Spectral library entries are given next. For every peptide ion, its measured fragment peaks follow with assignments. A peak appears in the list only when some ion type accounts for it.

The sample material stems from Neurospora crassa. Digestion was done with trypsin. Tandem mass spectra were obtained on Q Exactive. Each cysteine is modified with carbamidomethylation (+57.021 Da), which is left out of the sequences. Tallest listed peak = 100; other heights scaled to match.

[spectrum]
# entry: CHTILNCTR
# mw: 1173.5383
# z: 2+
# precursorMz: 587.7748
mass  Relative  label
110.0720  100  immonium H
298.0980  52  b2
877.4560  39  y7
776.4110  25  y6
663.3250  23  y5
175.1200  18  y1
399.1450  9  b3
550.2390  9  y4
498.7570  8  y8-H2O++
270.1020  6  a2
533.2160  6  y4-NH3
381.1360  3  b3-H2O
133.0440  3  a1
860.4240  3  y7-NH3
259.1430  3  y2-NH3
507.7620  2  y8++
419.1710  2  y3-NH3
579.2630  2  precursor-NH3++
276.1670  2  y2
215.1390  2  int. TI
239.1130  2  int. HT
158.0930  2  y1-NH3
ID confidence: very high, 99%

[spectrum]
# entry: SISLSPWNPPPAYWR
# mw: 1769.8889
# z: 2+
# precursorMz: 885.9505
mass  Relative  label
173.1290  100  a2
201.1240  99  b2
1283.6360  97  y10
270.1460  83  b3-H2O
284.1400  76  int. PW
789.4070  74  y6
288.1560  73  b3
1000.5020  70  y8
398.1840  70  int. PWN
256.1450  52  int. PW-CO
869.4350  38  y7-NH3
159.0920  34  immonium W
692.3540  28  y5
175.1200  24  y1
1370.6680  22  y11
772.3800  21  y6-NH3
383.2320  20  b4-H2O
136.0760  20  immonium Y
371.1720  20  int. SPW
485.2130  18  int. SPWN
301.1310  18  int. WN
443.7330  18  y7++
361.1990  17  y2
1186.5780  16  y9
524.2620  14  y3
185.0930  13  int. SP
526.2690  13  int. PPPAY
353.1620  13  int. SPW-H2O
983.4840  13  y8-NH3
157.0980  12  int. SP-CO
363.2030  10  int. PPPA
ID confidence: very high, 99%

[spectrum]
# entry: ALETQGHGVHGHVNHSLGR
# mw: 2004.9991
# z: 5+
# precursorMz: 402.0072
mass  Relative  label
110.0720  100  immonium H
157.1340  56  a2
432.2580  42  y4
101.0720  42  immonium Q
175.1200  32  y1
195.0890  23  int. GH
683.3620  16  y6
345.2270  15  y3
569.3180  14  y5
557.2930  13  y10++
167.0930  13  int. GH-CO
488.7600  12  y9++
782.4260  11  y7
102.0550  11  immonium E
185.1290  11  b2
112.0870  10  immonium R-NH3
469.5760  9  y13+++
158.0930  9  y1-NH3
285.1620  8  y5++
460.2450  8  y8++
294.1570  8  int. HGV
635.3310  8  y12++
232.1410  7  y2
252.1090  7  int. NH
666.3300  6  y6-NH3
342.1860  4  y6++
225.0990  4  int. HS
488.2380  3  int. HVNH
215.1140  3  y2-NH3
765.3980  3  y7-NH3
ID confidence: very high, 99%

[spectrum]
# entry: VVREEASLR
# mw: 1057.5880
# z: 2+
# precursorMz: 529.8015
mass  Relative  label
175.1200  100  y1
171.1500  59  a2
201.1240  47  int. SL
704.3590  47  y6
771.3990  44  b7
843.4360  41  y7-NH3
856.4870  40  a8
446.2730  29  y4
158.0930  25  y1-NH3
613.3360  22  b5
942.4990  22  y8-NH3
112.0880  21  immonium R-NH3
884.4860  18  b8
575.3160  17  y5
753.3870  17  b7-H2O
355.2470  15  b3
199.1450  15  b2
684.3670  14  b6
743.4030  12  a7
521.2940  11  precursor-NH3++
520.7960  11  precursor-H2O++
271.1780  10  y2-NH3
686.3500  10  y6-H2O
471.7590  6  y8-NH3++
422.2220  6  y7-NH3++
288.2040  5  y2
157.1090  5  y1-H2O
585.3370  4  a5
ID confidence: very high, 99%